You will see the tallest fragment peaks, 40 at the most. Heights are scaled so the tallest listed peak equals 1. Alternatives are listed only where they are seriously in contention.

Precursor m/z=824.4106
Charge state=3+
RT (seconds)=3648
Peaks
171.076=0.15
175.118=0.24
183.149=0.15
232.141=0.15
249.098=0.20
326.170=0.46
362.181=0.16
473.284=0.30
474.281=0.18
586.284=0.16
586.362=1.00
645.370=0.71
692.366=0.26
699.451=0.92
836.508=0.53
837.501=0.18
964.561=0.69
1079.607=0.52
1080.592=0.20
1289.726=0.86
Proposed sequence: KDDMEELASYPLDQHLIQLGR, 90%
Mods: none; Molecular formula: C107H171N29O36S; Precursor error: -2.5 ppm; Backbone bonds with an ion: 9 of 20; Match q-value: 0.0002; Source protein: Collagen alpha-5(VI) chain (COL6A5, A8TX70); Observed mass: 2470.210 Da; Order not fixed by the main ion series: K1-Y10, P11-L12, Q18-L19
Matched peaks: 171.076 = b3-H2O++; 175.118 = y1; 232.141 = y2; 326.170 = int(PLD); 473.284 = y4; 474.281 = y8-NH3++; 586.362 = y5; 645.370 = y11++; 699.451 = y6; 836.508 = y7; 964.561 = y8; 1079.607 = y9; 1289.726 = y11

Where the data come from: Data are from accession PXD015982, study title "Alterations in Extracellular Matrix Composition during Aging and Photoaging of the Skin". Taxon: Homo sapiens. Sample details: material: skin, hip. The digest was prepared with trypsin. MS used: LTQ Orbitrap Velos.